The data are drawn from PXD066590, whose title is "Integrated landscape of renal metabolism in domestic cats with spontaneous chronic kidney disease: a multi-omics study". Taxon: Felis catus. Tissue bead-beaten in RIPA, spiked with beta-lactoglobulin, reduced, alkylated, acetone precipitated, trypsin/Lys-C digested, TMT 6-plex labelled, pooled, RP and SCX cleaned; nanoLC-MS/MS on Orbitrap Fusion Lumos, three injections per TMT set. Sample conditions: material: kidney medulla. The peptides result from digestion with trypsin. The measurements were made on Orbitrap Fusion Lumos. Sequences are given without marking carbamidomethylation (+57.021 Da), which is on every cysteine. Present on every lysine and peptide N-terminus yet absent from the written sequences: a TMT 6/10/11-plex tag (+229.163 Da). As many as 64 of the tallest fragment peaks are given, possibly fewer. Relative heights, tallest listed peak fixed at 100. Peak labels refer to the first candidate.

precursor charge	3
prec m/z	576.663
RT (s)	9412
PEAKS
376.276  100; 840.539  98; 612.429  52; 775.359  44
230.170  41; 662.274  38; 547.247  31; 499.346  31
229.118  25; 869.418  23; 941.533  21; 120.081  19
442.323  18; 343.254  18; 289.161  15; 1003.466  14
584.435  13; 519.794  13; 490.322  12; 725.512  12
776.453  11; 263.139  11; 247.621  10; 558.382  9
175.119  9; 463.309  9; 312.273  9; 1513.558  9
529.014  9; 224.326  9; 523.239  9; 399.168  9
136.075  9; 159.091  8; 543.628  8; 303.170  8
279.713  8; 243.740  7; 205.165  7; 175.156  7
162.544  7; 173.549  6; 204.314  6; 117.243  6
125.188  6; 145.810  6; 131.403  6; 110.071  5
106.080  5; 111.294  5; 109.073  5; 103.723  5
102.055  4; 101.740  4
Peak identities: 175.119: y1 +R, 289.161: y2 +N, 547.247: y4 +EE, 662.274: y5 +D, 775.359: y6 +L, 1003.466: y8 +DI, 343.254: b1 +L, 442.323: b2 +V, 499.346: b3 +G, 612.429: b4 +I, 725.512: b5 +L, 840.539: b6 +D, 584.435: a4, 229.118: internal LD, 102.055: imm(E), 230.170: tag ion
First choice: LVGILDILDEENR
Match confidence: confident
Intensity explained: 52% | Species: Felis catus